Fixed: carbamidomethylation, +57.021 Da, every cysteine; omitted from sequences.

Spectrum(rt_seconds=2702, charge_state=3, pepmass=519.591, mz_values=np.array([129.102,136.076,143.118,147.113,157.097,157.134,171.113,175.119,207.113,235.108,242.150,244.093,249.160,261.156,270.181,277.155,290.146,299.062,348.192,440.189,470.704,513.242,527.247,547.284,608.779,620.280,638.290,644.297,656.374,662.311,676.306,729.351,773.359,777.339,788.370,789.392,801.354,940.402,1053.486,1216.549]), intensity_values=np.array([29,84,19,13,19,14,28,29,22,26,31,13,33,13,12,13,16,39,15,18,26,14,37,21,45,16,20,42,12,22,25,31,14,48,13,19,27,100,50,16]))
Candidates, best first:
  VGLAYLYDDKEDR (confidence 0.99)
Mods: none; Backbone bonds with an ion: 11 of 12
Explained peaks:
940.402	y_7
136.076	Y immonium
1053.486	y_8
777.339	y_6
608.779	y_9++
644.297	y_10++
527.247	y_8++
249.160	int. YL-CO
242.150	int. GLA
729.351	y_12++
129.102	a_2
175.119	y_1
171.113	int. GL
470.704	y_7++
235.108	int. AY
662.311	y_5
207.113	int. AY-CO
547.284	y_4
157.097	b_2
143.118	int. GL-CO
1216.549	y_9
290.146	y_2
348.192	int. LAY
277.155	int. YL
270.181	b_3

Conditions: Species listed for the study: Sulfurospirillum multivorans and Sulfurospirillum cavolei NBRC 109482. Experimental condition: material: cells; extract: crude extract, short SDS gel cleanup. Digestion was done with trypsin. Acquisition details: instrument Orbitrap Fusion, fragmentation HCD.